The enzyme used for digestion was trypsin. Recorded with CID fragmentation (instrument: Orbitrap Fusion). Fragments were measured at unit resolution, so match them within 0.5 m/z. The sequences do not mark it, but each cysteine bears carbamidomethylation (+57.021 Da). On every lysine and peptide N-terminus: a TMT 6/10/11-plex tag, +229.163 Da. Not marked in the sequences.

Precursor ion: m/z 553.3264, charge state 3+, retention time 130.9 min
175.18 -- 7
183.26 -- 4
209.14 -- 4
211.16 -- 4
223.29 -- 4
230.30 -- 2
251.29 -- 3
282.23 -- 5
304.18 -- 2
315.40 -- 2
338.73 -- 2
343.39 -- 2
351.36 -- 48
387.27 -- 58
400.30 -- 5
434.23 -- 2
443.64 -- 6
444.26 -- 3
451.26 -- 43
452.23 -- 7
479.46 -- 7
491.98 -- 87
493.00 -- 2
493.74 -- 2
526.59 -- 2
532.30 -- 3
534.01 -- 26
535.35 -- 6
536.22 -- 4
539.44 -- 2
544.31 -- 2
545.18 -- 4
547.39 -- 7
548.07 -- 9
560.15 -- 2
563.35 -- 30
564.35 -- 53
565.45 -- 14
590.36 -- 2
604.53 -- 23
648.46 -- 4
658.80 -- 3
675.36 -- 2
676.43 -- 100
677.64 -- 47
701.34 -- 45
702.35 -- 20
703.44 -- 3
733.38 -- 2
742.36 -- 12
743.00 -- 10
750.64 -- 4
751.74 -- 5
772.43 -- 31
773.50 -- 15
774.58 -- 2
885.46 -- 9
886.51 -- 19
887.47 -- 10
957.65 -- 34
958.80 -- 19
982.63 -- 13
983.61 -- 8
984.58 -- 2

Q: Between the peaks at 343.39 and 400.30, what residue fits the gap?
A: Gap of 56.91 observed, consistent with residue mass 57.02 for glycine (G).

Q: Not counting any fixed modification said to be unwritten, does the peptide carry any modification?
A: None.

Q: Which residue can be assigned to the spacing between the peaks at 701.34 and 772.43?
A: The gap equals 71.09 and corresponds to alanine (A), which has a residue mass of 71.04.

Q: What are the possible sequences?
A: IGYLPLAHIFER (confidence 0.99)

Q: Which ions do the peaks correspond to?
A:
  175.18 y1
  304.18 y2
  343.39 b1
  351.36 y5++
  400.30 b2
  451.26 y3
  452.23 y3 isotope
  479.46 b7++
  491.98 y8++
  535.35 a3
  548.07 b8++
  563.35 b3
  564.35 y4
  565.45 y4 isotope
  604.53 b9++
  648.46 a4
  676.43 b4
  701.34 y5
  702.35 y5 isotope
  742.36 b11++
  772.43 y6
  885.46 y7
  886.51 b6
  887.47 b6 isotope
  957.65 b7
  958.80 b7 isotope
  982.63 y8
  983.61 y8 isotope

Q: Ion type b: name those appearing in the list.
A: b1, b2, b3, b4, b6, b7, b8, b9 and b11.

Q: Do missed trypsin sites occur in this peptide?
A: None present.